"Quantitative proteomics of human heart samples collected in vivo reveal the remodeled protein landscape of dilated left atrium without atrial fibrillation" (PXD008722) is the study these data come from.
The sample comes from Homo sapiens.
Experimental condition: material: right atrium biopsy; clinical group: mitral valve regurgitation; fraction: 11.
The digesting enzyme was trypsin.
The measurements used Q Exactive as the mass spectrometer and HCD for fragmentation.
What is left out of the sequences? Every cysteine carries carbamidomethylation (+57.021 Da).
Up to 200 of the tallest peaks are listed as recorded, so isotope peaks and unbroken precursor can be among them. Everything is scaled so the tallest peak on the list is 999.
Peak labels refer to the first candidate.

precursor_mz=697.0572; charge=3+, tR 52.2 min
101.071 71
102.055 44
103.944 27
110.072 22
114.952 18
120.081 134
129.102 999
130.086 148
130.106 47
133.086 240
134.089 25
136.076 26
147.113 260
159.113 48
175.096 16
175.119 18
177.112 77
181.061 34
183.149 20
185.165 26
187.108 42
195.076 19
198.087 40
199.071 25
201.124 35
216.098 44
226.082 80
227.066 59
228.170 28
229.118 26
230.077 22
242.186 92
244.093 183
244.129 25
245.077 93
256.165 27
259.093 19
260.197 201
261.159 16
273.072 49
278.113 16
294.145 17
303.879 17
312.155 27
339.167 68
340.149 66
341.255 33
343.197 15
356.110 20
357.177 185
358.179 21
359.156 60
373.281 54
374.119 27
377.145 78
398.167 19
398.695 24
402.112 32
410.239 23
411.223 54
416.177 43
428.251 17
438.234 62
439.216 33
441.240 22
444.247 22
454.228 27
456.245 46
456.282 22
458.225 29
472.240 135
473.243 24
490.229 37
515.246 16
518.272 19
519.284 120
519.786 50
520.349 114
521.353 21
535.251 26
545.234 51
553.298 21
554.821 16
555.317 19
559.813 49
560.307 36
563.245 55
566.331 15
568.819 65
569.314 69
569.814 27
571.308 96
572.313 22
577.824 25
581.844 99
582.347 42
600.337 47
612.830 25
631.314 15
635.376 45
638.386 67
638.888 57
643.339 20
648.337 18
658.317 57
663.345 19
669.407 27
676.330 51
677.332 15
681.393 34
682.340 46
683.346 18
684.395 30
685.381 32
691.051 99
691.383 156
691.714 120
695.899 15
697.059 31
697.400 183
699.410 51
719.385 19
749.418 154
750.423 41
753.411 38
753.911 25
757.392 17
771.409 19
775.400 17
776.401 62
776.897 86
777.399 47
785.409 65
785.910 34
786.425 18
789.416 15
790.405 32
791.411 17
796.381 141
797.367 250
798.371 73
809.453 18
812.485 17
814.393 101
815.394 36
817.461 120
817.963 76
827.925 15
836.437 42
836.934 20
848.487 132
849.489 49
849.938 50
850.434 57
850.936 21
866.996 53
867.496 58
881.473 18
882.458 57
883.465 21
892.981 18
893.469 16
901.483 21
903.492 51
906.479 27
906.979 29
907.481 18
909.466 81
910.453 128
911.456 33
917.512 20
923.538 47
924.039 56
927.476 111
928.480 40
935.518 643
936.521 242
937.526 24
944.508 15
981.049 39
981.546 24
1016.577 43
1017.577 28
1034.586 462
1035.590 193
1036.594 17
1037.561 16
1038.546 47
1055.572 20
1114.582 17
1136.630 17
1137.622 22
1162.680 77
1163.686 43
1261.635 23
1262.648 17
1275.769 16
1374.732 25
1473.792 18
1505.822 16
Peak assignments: 147.113 (y1 +K), 260.197 (y2 +I), 373.281 (y3 +I), 520.349 (y4 +F), 635.376 (y5 +D), 749.418 (y6 +N), 848.487 (y7 +V), 935.518 (y8 +S), 1034.586 (y9 +V), 1162.680 (y10 +K), 581.844 (y10^2+), 1275.769 (y11 +I), 638.386 (y11^2+), 1505.822 (y13 +DD), 753.411 (y13^2+), 817.461 (y14^2+ +K), 866.996 (y15^2+ +V), 923.538 (y16^2+ +L), 981.049 (y17^2+ +D), 244.093 (b2 +QD), 357.177 (b3 +L), 456.245 (b4 +V), 814.393 (b7 +KDD), 927.476 (b8 +I), 1055.572 (b9 +K), 577.824 (b10^2+ +V), 785.409 (b14^2+), 129.102 (y1-H2O), 130.086 (y1-NH3), 242.186 (y2-H2O), 917.512 (y8-H2O), 1016.577 (y9-H2O), 226.082 (b2-H2O), 227.066 (b2-NH3), 339.167 (b3-H2O), 340.149 (b3-NH3), 438.234 (b4-H2O), 439.216 (b4-NH3), 566.331 (b5-H2O), 682.340 (b6-NH3), 796.381 (b7-H2O), 797.367 (b7-NH3), 398.695 (b7-H2O^2+), 909.466 (b8-H2O), 910.453 (b8-NH3), 1037.561 (b9-H2O), 1038.546 (b9-NH3), 519.284 (b9-H2O^2+), 1136.630 (b10-H2O), 1137.622 (b10-NH3), 568.819 (b10-H2O^2+), 569.314 (b10-NH3^2+), 612.830 (b11-NH3^2+), 719.385 (b13-NH3^2+), 776.401 (b14-H2O^2+), 776.897 (b14-NH3^2+), 849.938 (b15-H2O^2+), 850.434 (b15-NH3^2+), 906.479 (b16-H2O^2+), 101.071 (a1), 216.098 (a2), 428.251 (a4), 691.051 (precursor-H2O^3+), 691.383 (precursor-NH3^3+), 697.059 (precursor^3+), 159.113 (internal-VS-CO), 187.108 (internal-VS), 201.124 (internal-DL-CO), 228.170 (internal-VK), 229.118 (internal-DL), 230.077 (internal-ND), 244.129 (internal-KD), 261.159 (internal-FI), 341.255 (internal-LVK), 343.197 (internal-VKD), 359.156 (internal-KDD), 377.145 (internal-NDF), 416.177 (internal-SVND), 456.282 (internal-DLVK), 458.225 (internal-VKDD), 472.240 (internal-KDDI), 490.229 (internal-NDFI), 120.081 (Imm-F), 130.106 (y1-H2O 13C), 358.179 (b3 13C), 473.243 (internal-KDDI 13C), 519.786 (b9-H2O^2+ 13C), 521.353 (y4 13C), 569.814 (b10-NH3^2+ 13C), 582.347 (y10^2+ 13C), 638.888 (y11^2+ 13C), 683.346 (b6-NH3 13C), 691.714 (precursor-NH3^3+ 13C), 750.423 (y6 13C), 753.911 (y13^2+ 13C), 777.399 (b14-NH3^2+ 13C), 785.910 (b14^2+ 13C), 798.371 (b7-NH3 13C), 815.394 (b7 13C), 817.963 (y14^2+ 13C), 849.489 (y7 13C), 850.936 (b15-NH3^2+ 13C), 867.496 (y15^2+ 13C), 906.979 (b16-H2O^2+ 13C), 907.481 (b16-H2O^2+ 13C2), 911.456 (b8-NH3 13C), 924.039 (y16^2+ 13C), 928.480 (b8 13C), 936.521 (y8 13C), 937.526 (y8 13C2), 981.546 (y17^2+ 13C), 1017.577 (y9-H2O 13C), 1035.590 (y9 13C), 1036.594 (y9 13C2), 1163.686 (y10 13C)
Match: QDLVKDDIKVSVNDFIIK
How sure: 0.99
Modified residues: none; Bond coverage: 16 of 17; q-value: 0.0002; Species: Homo sapiens; Observed mass: 2088.150 Da; Residues the ladder does not order: none